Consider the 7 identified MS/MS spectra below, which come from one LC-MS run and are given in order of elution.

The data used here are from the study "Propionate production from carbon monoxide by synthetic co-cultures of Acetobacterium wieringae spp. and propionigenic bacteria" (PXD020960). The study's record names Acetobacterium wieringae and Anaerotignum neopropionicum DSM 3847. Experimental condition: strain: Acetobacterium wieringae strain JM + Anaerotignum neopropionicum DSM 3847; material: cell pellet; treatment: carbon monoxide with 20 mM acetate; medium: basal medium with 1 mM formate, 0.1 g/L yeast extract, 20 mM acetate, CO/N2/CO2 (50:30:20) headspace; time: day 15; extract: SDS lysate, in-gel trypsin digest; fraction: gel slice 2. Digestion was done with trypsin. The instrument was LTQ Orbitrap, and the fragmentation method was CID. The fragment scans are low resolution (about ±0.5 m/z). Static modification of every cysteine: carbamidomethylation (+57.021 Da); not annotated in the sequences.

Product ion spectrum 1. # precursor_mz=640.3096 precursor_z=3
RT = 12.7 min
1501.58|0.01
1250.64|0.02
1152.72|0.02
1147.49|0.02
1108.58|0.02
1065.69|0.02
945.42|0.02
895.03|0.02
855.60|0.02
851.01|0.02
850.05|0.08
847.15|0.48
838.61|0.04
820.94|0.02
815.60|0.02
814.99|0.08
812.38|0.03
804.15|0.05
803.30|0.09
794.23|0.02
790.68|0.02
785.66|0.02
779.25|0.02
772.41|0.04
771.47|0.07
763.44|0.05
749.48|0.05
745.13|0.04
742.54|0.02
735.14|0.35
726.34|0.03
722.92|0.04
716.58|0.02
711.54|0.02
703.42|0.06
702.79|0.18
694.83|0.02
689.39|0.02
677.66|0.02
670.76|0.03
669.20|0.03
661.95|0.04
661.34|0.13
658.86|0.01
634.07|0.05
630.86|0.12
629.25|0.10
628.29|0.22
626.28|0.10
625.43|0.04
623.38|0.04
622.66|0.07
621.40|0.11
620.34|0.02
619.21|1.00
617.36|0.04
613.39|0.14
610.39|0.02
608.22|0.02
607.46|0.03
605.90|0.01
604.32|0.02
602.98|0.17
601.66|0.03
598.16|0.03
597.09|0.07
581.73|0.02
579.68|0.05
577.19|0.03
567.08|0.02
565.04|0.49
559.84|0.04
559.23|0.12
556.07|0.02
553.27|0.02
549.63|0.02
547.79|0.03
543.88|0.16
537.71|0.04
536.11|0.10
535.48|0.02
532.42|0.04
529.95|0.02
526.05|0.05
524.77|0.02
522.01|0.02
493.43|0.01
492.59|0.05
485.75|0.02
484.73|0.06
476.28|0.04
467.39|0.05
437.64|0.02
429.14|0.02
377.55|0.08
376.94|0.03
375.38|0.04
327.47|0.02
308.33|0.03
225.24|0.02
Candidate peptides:
1. LLSHM(+15.99)AGQNTTKEDMAR (confident, 99%)
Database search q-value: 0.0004 | Protein match: Threonine synthase (thrC, A0A136WCP8) | Order not fixed by the main ion series: G7-T10, E13-R17
Labelled peaks: 565.04 y_15 3+, 847.15 y_15 2+, 735.14 y_13 2+, 602.98 y_16 3+, 661.34 y_12 2+, 621.40 y_5, 626.28 y_11 2+, 803.30 y_14 2+, 749.48 y_6, 375.38 y_6 2+, 535.48 b_10 2+, 604.32 y_5-NH3, 1250.64 y_11

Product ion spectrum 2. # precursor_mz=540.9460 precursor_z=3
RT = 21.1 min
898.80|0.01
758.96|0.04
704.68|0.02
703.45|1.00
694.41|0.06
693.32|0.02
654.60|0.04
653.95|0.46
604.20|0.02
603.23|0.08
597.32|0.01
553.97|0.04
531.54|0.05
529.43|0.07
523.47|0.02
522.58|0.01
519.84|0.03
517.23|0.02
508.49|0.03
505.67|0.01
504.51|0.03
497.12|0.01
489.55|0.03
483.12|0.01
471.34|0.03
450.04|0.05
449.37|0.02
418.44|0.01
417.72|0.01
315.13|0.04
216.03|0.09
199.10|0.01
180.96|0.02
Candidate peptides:
1. SQVTVEYIDDKPAR (fairly confident, 90%)
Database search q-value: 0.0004 | Protein match: S-adenosylmethionine synthase (metK, A0A136WBY3) | Order not fixed by the main ion series: S1-Q2, Y7-D10, K11-R14
Labelled peaks: 703.45 y_12 2+, 653.95 y_11 2+, 216.03 b_2, 603.23 y_10 2+, 694.41 y_12-H2O 2+, 553.97 y_9 2+, 315.13 b_3, 489.55 y_8 2+, 471.34 y_4

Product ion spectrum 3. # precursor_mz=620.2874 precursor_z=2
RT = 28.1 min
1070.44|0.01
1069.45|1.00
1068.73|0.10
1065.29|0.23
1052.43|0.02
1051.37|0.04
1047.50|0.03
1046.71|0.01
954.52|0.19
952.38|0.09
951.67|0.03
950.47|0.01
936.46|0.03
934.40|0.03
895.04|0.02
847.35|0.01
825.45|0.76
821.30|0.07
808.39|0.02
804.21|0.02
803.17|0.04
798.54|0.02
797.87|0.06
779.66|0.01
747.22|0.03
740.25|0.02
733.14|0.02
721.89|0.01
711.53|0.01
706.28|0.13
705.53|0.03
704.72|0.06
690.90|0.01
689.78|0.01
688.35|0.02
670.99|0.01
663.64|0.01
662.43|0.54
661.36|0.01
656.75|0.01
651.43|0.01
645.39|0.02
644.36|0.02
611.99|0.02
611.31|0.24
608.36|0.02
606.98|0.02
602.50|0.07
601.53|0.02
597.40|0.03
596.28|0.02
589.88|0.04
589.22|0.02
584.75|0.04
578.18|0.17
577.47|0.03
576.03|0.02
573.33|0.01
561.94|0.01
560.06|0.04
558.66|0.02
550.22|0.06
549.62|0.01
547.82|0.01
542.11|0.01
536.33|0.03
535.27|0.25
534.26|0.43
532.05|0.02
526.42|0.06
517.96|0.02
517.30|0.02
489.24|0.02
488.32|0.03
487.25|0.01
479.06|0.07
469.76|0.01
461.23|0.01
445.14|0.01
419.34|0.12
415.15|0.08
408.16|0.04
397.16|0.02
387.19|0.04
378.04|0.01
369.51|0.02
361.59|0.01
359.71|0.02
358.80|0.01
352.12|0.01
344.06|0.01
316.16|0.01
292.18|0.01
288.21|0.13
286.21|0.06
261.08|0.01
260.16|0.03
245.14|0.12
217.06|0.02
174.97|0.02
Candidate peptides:
1. AVDEYQDMLR (confident, 99%)
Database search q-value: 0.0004 | Protein match: Glutamine synthetase (glnA_1, A0A136WDX0) | Order not fixed by the main ion series: none
Labelled peaks: 1069.45 y_8, 825.45 y_6, 662.43 y_5, 534.26 y_4, 611.31 prec-H2O 2+, 954.52 y_7, 578.18 b_5, 288.21 y_2, 706.28 b_6, 419.34 y_3, 952.38 b_8, 415.15 b_4, 821.30 b_7, 286.21 b_3, 550.22 a_5, 387.19 a_4, 584.75 y_9 2+, 1051.37 y_8-H2O, 1047.50 b_9-H2O, 936.46 y_7-H2O, 934.40 b_8-H2O, 397.16 b_4-H2O, 644.36 y_5-H2O, 517.30 y_4-NH3, 174.97 y_1, 1070.44 y_8 isotope

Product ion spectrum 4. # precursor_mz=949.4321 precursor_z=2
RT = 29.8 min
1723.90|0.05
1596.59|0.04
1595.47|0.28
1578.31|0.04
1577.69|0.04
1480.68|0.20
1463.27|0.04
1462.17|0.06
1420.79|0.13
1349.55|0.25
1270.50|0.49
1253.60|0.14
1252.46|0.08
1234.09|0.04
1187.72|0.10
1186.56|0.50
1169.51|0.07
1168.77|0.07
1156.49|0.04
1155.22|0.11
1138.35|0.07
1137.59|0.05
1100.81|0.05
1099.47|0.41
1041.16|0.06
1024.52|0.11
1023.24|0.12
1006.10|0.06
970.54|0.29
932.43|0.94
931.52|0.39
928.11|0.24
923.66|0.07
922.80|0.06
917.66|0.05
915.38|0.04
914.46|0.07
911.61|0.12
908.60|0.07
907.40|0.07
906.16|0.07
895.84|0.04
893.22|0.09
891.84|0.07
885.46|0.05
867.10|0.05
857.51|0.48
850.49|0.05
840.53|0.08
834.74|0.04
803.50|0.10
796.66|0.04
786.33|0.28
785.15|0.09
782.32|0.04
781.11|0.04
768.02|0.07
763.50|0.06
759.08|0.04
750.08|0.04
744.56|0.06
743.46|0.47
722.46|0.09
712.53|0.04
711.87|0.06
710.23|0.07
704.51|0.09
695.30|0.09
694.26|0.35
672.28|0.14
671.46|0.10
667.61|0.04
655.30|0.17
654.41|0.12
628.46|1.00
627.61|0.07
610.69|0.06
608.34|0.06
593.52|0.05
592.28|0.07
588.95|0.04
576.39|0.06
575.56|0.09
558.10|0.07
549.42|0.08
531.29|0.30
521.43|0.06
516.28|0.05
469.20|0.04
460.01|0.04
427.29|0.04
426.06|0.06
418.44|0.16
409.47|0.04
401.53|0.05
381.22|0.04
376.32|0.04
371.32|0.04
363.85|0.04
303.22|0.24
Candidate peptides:
1. EYANAYSELNDPIDQR (confident, 99%)
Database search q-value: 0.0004 | Protein match: Lysine--tRNA ligase (lysS_1, A0A136WI11) | Order not fixed by the main ion series: E1-Y2, P12-I13
Labelled peaks: 628.46 y_5, 1186.56 y_10, 1270.50 b_11, 857.51 y_7, 743.46 y_6, 1099.47 y_9, 694.26 b_6-H2O, 531.29 y_4 or b_5-H2O, 970.54 y_8, 1595.47 b_14, 1349.55 y_11 or b_12-H2O, 303.22 y_2, 1480.68 b_13, 418.44 y_3, 1253.60 b_11-NH3, 1420.79 y_12, 1024.52 b_9-NH3, 803.50 y_14 2+, 1187.72 y_10 isotope, 1252.46 b_11-H2O, 840.53 y_7-NH3, 549.42 b_5, 768.02 y_13 2+, 1169.51 y_10-NH3, 1138.35 b_10-NH3, 744.56 y_6 isotope, 1723.90 b_15, 1137.59 b_10-H2O, 1596.59 b_14 isotope, 1577.69 b_14-H2O

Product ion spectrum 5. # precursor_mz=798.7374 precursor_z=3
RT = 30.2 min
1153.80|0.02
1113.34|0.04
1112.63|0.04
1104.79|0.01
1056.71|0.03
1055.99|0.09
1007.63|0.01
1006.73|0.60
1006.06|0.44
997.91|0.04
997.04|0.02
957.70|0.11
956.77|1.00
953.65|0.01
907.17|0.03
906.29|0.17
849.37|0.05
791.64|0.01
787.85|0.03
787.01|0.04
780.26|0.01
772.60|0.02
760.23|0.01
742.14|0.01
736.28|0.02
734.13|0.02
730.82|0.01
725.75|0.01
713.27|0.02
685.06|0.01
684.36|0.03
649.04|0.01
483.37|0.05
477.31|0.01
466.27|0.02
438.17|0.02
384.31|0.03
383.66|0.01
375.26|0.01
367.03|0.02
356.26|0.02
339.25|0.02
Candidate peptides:
1. VANVVTNDDVAVEDSLYTTGRR (confident, 99%)
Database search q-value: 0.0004 | Protein match: phosphoenolpyruvate--glycerone phosphotransferase (dhaK_1, A0A1F2PKU9) | Order not fixed by the main ion series: V1-A2, N7-V10, A11-R22
Labelled peaks: 956.77 y_17 2+, 1006.06 y_18 2+, 906.29 y_16 2+, 1055.99 y_19 2+, 483.37 b_5, 1112.63 y_20 2+, 384.31 b_4, 684.36 y_12 2+, 997.04 y_18-H2O 2+, 356.26 a_4

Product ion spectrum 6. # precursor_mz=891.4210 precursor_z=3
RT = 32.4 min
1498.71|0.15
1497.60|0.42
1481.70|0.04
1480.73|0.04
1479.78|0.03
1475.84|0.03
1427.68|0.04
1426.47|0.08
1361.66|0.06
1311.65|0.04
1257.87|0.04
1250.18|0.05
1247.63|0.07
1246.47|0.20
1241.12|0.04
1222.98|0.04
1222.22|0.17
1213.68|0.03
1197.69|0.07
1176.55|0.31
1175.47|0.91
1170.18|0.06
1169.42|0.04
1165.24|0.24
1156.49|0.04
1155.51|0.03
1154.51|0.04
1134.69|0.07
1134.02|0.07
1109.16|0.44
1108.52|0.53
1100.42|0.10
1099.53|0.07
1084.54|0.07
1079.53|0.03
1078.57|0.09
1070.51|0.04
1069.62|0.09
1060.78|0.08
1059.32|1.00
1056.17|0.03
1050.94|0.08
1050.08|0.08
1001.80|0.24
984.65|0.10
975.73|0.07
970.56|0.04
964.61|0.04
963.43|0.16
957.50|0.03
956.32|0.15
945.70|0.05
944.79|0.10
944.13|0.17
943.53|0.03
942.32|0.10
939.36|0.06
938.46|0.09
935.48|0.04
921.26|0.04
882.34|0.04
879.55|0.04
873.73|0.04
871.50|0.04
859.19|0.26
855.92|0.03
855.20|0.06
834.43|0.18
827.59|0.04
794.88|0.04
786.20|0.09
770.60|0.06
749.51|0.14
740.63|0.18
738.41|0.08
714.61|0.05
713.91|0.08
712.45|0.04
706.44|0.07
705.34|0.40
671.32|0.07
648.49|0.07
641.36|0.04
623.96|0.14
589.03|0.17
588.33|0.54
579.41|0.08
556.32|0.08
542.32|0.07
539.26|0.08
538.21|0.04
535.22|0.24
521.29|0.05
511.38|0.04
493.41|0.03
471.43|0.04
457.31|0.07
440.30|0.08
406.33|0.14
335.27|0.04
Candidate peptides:
1. TGANLVDDGLKINDAPDEEGLEACR (confident, 99%)
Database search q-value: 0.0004 | Protein match: Flavodoxin (FXB42_15420, A0A5D0WIV0) | Order not fixed by the main ion series: T1-A3, G9-L10, G20-L21, C24-R25
Labelled peaks: 1059.32 y_19 2+, 1175.47 y_10, 588.33 y_10 2+, 1108.52 y_20 2+, 1497.60 b_15, 705.34 y_6, 1176.55 y_10 isotope, 859.19 y_15 2+, 535.22 y_4, 1165.24 y_21 2+, 1001.80 y_18 2+, 1246.47 y_11, 834.43 y_7, 740.63 b_15-H2O 2+, 1222.22 y_22 2+, 944.13 y_17 2+, 963.43 y_8, 956.32 b_10, 1498.71 b_15 isotope, 406.33 y_3, 623.96 y_11 2+ or y_17-H2O 3+, 749.51 b_15 2+, 984.65 b_19 2+, 1069.62 b_21 2+, 1078.57 y_9, 938.46 b_10-H2O, 738.41 y_13 2+, 539.26 b_6-NH3, 440.30 b_5-NH3, 556.32 b_6, 713.91 b_14 2+, 1134.02 b_22 2+, 706.44 y_6 isotope, 457.31 b_5, 671.32 b_7, 1197.69 b_12, 1247.63 y_11 isotope, 1084.54 b_11, 1361.66 y_12, 794.88 y_14 2+, 1311.65 b_13, 335.27 y_2, 964.61 y_8 isotope, 957.50 b_10 isotope, 1079.53 y_9 isotope

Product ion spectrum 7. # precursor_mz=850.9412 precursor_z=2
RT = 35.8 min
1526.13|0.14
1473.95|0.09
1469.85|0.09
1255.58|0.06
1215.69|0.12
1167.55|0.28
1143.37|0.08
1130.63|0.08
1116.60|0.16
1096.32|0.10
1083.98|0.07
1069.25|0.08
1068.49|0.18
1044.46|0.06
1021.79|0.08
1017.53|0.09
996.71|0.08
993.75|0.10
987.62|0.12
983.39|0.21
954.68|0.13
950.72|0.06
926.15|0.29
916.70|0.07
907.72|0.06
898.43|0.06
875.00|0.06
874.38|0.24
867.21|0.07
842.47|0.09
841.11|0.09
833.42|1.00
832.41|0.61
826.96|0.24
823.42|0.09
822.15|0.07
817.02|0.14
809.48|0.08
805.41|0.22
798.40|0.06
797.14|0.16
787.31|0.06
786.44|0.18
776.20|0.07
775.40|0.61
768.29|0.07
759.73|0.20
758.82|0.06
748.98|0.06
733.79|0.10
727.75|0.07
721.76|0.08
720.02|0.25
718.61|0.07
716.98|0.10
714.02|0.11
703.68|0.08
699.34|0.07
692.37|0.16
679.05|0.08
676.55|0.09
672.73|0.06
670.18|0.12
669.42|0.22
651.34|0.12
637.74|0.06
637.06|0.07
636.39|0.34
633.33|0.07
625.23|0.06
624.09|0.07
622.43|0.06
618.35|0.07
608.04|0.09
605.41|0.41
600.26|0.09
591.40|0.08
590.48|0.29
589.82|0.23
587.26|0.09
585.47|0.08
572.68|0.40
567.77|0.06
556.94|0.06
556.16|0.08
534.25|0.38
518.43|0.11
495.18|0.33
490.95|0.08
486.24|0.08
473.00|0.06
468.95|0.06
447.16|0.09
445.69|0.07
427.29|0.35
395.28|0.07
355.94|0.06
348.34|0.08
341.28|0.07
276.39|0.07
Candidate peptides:
1. VQEEVEIVGLAEETR (confident, 99%)
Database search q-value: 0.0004 | Protein match: Elongation factor Tu (tuf, A0A136WDQ3) | Order not fixed by the main ion series: V1-E4, E12-R15
Labelled peaks: 775.40 y_7, 605.41 y_5, 534.25 y_4, 1167.55 b_11, 874.38 y_8, 983.39 b_9, 1116.60 y_10, 987.62 y_9, 1215.69 y_11, 714.02 b_6, 587.26 y_5-H2O, 486.24 b_4, 809.48 b_7-H2O, 776.20 y_7 isotope, 898.43 a_8